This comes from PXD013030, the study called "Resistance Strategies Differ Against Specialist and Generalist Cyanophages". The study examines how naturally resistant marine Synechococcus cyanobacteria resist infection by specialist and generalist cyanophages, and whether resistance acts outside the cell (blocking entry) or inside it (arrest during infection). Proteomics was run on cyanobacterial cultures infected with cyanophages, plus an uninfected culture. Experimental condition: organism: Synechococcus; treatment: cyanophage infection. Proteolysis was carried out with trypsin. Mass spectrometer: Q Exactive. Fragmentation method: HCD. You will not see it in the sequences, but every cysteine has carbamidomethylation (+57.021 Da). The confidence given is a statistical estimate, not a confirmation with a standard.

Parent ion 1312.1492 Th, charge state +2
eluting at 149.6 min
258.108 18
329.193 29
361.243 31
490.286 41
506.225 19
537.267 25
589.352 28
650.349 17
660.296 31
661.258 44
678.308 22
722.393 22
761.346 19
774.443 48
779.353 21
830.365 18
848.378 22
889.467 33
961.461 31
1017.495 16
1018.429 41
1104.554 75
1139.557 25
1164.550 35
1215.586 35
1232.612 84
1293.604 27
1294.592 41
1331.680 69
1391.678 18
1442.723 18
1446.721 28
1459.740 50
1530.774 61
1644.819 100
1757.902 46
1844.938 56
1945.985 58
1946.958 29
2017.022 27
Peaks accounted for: {"361.24": "y3 +TLK", "490.29": "y4 +E", "589.35": "y5 +V", "774.44": "y7 +GQ", "889.47": "y8 +D", "1104.55": "y10 +SQ", "1232.61": "y11 +Q", "1331.68": "y12 +V", "1459.74": "y13 +Q", "1530.77": "y14 +A", "1644.82": "y15 +N", "1757.90": "y16 +L", "1844.94": "y17 +S", "1945.99": "y18 +T", "2017.02": "y19 +A", "506.23": "b4", "678.31": "b6 +TA", "779.35": "b7 +T", "1164.55": "b11", "1391.68": "b13 +QV", "1215.59": "y11-NH3", "1442.72": "y13-NH3", "660.30": "b6-H2O", "761.35": "b7-H2O", "848.38": "b8-H2O", "961.46": "b9-H2O", "258.11": "int. QE"}
Peptide call: TFQETATSLNAQVQSQDGQVETLK [99%]
Modified residues: none
Elemental formula: C110H179N31O43
Mass error: +2.5 ppm
Bond coverage: 16 of 23
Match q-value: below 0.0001
Neutral mass: 2622.284 Da
Order taken from the database: T1-E4, S15-Q16, G18-Q19, T22-K24